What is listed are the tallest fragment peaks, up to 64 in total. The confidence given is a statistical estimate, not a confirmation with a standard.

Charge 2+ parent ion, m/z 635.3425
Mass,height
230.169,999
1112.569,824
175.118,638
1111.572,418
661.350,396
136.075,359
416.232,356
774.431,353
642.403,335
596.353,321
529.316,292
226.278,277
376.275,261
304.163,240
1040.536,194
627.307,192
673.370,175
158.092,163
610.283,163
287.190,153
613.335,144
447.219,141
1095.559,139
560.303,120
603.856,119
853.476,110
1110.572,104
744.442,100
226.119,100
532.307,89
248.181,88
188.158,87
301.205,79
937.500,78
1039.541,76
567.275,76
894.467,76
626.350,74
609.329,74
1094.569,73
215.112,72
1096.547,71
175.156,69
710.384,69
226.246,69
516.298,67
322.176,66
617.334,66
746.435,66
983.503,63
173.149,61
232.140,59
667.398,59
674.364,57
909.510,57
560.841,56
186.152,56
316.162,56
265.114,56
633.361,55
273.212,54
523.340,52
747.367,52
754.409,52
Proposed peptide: [TMT6plex]-GC[Carbamidomethyl]LTLYTGR
Certainty: high, 99%
Modifications: a TMT 6/10/11-plex tag on the N-terminus and carbamidomethylation on C2 | Mass error: -3.6 ppm | Backbone bonds with an ion: 8 of 8 | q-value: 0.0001 | Observed mass: 1268.670 Da | Stretches of unproven order: none
Annotation: immonium Y at 136.075, y1-NH3 at 158.092, y1 at 175.118, y2-NH3 at 215.112, intact tag at 230.169, y2 at 232.140, b1 at 287.190, y3-NH3 at 316.162, b2 at 447.219, a3 at 532.307, b3 at 560.303, y5 at 609.329, b4 at 661.350, y6 at 710.384, a5 at 746.435, b5 at 774.431, b6 at 937.500, y8 at 983.503, b8 at 1095.559

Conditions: In terms of species, the sample is from Homo sapiens. Conditions of this sample: strain: SaOS-2; material: osteosarcoma cells; tmt mix: MST4 overexpression and empty vector control, three replicates each. Enzyme used for proteolysis: trypsin. Instrument: Orbitrap Fusion (fragmentation by HCD).